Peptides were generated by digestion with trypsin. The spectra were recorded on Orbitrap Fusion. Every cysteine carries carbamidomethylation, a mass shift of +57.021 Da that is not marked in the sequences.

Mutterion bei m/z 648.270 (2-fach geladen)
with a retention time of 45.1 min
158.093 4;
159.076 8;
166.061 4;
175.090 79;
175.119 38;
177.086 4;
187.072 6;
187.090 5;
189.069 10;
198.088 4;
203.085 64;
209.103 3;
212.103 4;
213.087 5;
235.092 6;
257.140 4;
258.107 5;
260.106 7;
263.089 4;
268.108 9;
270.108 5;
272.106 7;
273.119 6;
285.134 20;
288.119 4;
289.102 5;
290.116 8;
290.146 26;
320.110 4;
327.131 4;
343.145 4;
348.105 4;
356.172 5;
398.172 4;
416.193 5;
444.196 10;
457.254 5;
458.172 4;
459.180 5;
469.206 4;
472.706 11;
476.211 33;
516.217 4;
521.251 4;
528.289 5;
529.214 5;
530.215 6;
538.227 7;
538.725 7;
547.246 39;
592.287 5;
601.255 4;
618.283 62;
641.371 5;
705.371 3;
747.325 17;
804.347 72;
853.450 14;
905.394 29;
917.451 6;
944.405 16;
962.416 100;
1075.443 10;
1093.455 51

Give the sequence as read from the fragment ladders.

Precursor at m/z 648.270 and 2+, hence neutral mass 1294.525 Da.

The y-ion series, read from the C-terminus, with a start of 19.018 (water plus a proton):
y1 175.119: +156.101 = R
y2 290.146: +115.027 = D
y? 476.211: +186.065 = tentatively W, or A + D, or E + G, order unknown
y? 547.246: +71.035 = A
y? 618.283: +71.037 = A
y? 747.325: +129.042 = E
y? 804.347: +57.022 = G
y? 905.394: +101.047 = T
y? 962.416: +57.022 = G
y? 1093.455: +131.039 = M
From the last y ion up to MH+: 202.08 = tentatively A + M, or D + S, or T + T, order unknown

So far the sequence reads [202.08]MGTGEAA[186.065]DR, with masses in place of the unread parts.

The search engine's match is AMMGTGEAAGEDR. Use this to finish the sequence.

202.08 Da is AM, whose residues add up to 202.078.
186.065 Da is GE, whose residues add up to 186.064.
Its calculated mass is 1294.528 Da, and the precursor gives 1294.525.

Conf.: 99%
Peak identities: 158.09: y1-NH3 | 159.08: int GT | 175.09: a2 | 175.12: y1 | 187.07: int GE | 189.07: int MG | 203.09: b2 | 235.09: int MM-CO | 258.11: int GEA | 263.09: int MM | 270.11: int TGE-H2O | 272.11: int MGT-H2O | 273.12: y2-NH3 | 288.12: int TGE | 290.12: int MGT | 290.15: y2 | 320.11: int MMG | 444.20: y9-H2O++ | 459.18: y4-NH3 | 472.71: y10-H2O++ | 476.21: y4 | 530.22: y5-NH3 | 538.23: y11-H2O++ | 538.73: y11-H2O++ iso1 | 547.25: y5 | 601.26: y6-NH3 | 618.28: y6 | 747.33: y7 | 804.35: y8 | 905.39: y9 | 944.41: y10-H2O | 962.42: y10 | 1075.44: y11-H2O | 1093.46: y11